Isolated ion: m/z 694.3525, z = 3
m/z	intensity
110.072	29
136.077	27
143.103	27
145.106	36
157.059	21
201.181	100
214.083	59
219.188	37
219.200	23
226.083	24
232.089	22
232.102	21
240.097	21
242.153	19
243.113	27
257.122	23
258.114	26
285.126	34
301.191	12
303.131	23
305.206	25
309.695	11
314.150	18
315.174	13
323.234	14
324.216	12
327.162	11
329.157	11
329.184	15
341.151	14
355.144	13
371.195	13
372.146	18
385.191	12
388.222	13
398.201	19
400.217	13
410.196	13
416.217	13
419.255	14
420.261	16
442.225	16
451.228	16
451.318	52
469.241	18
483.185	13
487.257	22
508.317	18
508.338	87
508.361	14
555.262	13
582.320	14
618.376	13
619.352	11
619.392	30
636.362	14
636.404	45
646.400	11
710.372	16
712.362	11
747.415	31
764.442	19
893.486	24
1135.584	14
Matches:
1. SAGALAM[Oxidation]SLQNQEQQGK[iTRAQ8plex] (strong)
Mods: oxidation on M7 and an iTRAQ 8-plex tag on K17; Formula: C78[13C]7H145N26[15N]O31S; Calculated mass: 2080.0526 Da; Mass error: -8.1 ppm; Explained intensity: 20%; Bond coverage: 7 of 16; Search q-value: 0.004; Source protein: Peptidase S8/S53 domain-containing protein (Ahy_A04g017830, A0A445DC59); Position in protein: 274-290; Residues whose order the peaks leave open: S1-L5, A6-Q10, N11-Q12
Peak labels: 451.318 = y1; 508.338 = y2; 636.404 = y3; 764.442 = y4; 893.486 = y5; 1135.584 = y7; 400.217 = b5; 747.415 = y4-NH3

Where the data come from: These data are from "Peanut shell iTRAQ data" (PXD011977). Sample source (organism): Arachis hypogaea. Sample conditions: run type: fraction series; material: shell; extract: high-pH reversed-phase peptide fraction; itraq channels: mixed treatment conditions. Cleavage enzyme: trypsin. Instrument used: TripleTOF 5600.